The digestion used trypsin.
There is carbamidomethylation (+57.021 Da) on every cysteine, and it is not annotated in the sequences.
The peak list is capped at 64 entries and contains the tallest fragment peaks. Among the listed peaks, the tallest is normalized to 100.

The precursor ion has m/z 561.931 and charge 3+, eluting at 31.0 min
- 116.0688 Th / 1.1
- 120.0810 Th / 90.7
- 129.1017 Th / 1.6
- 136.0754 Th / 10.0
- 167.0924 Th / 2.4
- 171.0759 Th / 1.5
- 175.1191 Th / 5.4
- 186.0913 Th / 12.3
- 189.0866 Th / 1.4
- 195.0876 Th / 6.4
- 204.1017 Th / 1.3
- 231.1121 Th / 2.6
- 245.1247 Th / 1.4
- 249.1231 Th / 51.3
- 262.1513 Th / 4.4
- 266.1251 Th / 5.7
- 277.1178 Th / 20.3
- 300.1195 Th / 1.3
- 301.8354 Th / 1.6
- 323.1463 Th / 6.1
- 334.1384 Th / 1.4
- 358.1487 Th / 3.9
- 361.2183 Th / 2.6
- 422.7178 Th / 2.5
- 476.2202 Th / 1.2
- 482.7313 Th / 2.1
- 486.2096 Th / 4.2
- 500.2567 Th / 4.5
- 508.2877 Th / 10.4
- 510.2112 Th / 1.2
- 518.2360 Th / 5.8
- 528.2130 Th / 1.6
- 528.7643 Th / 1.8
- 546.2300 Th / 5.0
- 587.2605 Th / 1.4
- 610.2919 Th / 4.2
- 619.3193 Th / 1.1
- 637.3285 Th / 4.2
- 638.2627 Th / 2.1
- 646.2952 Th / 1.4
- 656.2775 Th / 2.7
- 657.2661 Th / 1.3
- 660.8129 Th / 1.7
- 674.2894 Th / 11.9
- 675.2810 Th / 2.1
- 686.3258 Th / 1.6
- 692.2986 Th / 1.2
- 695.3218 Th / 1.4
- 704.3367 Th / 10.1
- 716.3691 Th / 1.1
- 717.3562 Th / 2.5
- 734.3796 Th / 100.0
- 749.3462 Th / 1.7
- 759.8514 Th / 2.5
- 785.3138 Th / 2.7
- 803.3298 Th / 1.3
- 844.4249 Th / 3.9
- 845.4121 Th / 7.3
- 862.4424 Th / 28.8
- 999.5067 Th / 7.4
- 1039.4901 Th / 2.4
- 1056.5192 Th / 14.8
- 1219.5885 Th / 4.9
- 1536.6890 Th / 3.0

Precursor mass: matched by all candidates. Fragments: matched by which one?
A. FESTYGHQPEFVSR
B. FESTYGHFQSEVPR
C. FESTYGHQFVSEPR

A - FESTYGHQPEFVSR. b and y ion matches: 17 for A, 13 for B and 13 for C.

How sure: 0.99
Identified fragments: y1+ +R (175.1191) | y2+ +S (262.1513) | y3+ +V (361.2183) | y4+ +F (508.2877) | y5+ +E (637.3285) | y6+ +P (734.3796) | y7+ +Q (862.4424) | y8+ +H (999.5067) | y8++ (500.2567) | y9+ +G (1056.5192) | y9++ (528.7643) | y10+ +Y (1219.5885) | y10++ (610.2919) | y11++ +T (660.8129) | y12++ +S (704.3367) | y13+ +E (1536.6890) | b2+ +FE (277.1178) | y2-NH3+ (245.1247) | y5-H2O+ (619.3193) | y6-H2O+ (716.3691) | y6-NH3+ (717.3562) | y7-H2O+ (844.4249) | y7-NH3+ (845.4121) | y7-H2O++ (422.7178) | y9-NH3+ (1039.4901) | y12-H2O++ (695.3218) | y13-H2O++ (759.8514) | a2+ (249.1231) | internal GH-CO (167.0924) | internal ST-H2O (171.0759) | internal ST (189.0866) | internal GH (195.0876) | internal HQ (266.1251) | internal GHQ (323.1463) | internal YGH (358.1487) | internal YGHQ (486.2096) | F immonium (120.0810) | Y immonium (136.0754)